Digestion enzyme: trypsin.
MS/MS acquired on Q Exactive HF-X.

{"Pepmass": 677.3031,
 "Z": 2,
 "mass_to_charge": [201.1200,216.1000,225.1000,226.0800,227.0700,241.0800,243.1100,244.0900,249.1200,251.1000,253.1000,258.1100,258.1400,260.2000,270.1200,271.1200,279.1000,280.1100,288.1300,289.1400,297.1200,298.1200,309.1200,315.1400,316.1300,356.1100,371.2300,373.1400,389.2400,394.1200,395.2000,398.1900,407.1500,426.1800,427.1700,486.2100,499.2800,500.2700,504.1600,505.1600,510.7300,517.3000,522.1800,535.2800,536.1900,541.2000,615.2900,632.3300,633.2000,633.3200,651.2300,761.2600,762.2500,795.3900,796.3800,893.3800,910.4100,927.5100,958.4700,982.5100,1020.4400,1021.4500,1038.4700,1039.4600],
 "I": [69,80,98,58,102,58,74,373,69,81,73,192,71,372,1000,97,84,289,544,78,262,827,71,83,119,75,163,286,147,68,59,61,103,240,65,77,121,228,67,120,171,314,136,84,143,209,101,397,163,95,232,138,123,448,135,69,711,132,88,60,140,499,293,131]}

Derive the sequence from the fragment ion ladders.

The precursor has m/z 677.3031 and charge 2+, which gives a neutral mass of 1352.592 Da.

y fragments, read from the C-terminus, starting with one water and one proton (19.018):
y2 260.2000: +241.1822 = a gap, perhaps K + L/I
y3 389.2400: +129.0400 = E
y4 517.3000: +128.0600 = Q
y5 632.3300: +115.0300 = D
y6 795.3900: +163.0600 = Y
y7 910.4100: +115.0200 = D
y8 1038.4700: +128.0600 = Q
From the last y ion to the intact peptide (MH+): 315.13 = a gap, perhaps E + W

That gives <315.13>QDYDQE<241.1822>; these steps do not settle the rest.

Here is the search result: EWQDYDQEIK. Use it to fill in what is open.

- EW: calculated 315.122, observed 315.13
- IK: calculated 241.179, observed 241.1822
Peptide mass: 1352.588 Da (calculated).

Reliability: 99%
Annotated peaks:
258.1100	int(QE)
260.2000	y2
279.1000	int(DY)
288.1300	a2
298.1200	b2-18
316.1300	b2
371.2300	y3-18
389.2400	y3
398.1900	y6^2
426.1800	b3-18
499.2800	y4-18
500.2700	y4-17
510.7300	y8-18^2
517.3000	y4
541.2000	b4-18
615.2900	y5-17
632.3300	y5
795.3900	y6
893.3800	y7-17
910.4100	y7
1021.4500	y8-17
1038.4700	y8